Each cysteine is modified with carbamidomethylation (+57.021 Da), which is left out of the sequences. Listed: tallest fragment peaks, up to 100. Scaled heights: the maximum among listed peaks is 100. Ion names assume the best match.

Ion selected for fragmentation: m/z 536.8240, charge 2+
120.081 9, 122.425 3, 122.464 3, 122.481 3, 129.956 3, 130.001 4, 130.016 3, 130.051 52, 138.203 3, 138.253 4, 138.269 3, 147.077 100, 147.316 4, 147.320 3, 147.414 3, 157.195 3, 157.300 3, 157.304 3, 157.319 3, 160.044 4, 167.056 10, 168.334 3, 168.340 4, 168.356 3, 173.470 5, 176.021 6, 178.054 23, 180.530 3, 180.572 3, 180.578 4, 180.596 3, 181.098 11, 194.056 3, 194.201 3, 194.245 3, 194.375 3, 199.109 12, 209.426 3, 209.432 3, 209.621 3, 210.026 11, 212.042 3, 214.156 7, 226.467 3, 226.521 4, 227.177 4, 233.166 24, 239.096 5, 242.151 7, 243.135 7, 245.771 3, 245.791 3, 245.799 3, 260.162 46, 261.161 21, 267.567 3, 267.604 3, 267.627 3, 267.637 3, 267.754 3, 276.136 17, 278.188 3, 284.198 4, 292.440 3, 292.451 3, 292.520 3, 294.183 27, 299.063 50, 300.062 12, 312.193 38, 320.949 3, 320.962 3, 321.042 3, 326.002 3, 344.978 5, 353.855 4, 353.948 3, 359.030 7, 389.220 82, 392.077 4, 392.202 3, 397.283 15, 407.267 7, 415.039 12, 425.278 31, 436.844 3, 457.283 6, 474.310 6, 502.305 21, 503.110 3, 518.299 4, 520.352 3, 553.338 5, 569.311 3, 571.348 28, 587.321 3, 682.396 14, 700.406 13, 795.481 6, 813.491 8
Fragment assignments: 147.077: y1 +Q, 260.162: y2 +L, 571.348: y5 +PTI, 261.161: b2 +IF, 389.220: b3 +Q, 502.305: b4 +I, 700.406: b6 +PT, 813.491: b7 +I, 130.051: y1-NH3, 242.151: y2-H2O, 243.135: y2-NH3, 553.338: y5-H2O, 682.396: b6-H2O, 795.481: b7-H2O, 233.166: a2, 474.310: a4, 181.098: internal PT-H2O, 199.109: internal PT, 227.177: internal IL, 276.136: internal FQ, 294.183: internal IPT-H2O, 312.193: internal IPT, 425.278: internal IPTI, 120.081: Imm-F
Best hit: IFQIPTILQ
Probability: 99%
Modified residues: none
Elemental formula: C52H85N11O13
Theoretical neutral mass: 1071.6328 Da
Error: +0.6 ppm
Bond coverage: 6 of 8
Source protein: Putative gluconeogenesis factor (KsCSTR_28560, A0A2C9CKJ5)
Residues: 216-224
Observed mass: 1071.633 Da
Termini: one end was not made by the enzyme
Order not fixed by the main ion series: I1-F2, P5-T6

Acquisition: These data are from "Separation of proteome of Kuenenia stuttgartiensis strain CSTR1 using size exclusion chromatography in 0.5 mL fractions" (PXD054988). The sample material stems from Candidatus Kuenenia stuttgartensis. Recorded for this sample: run type: fraction series; strain: CSTR1; material: cell extract; extract: size exclusion fraction F4 (0.5 mL); fraction: F4. The enzyme used for digestion was trypsin. Instrument = Orbitrap Fusion; fragmentation = HCD.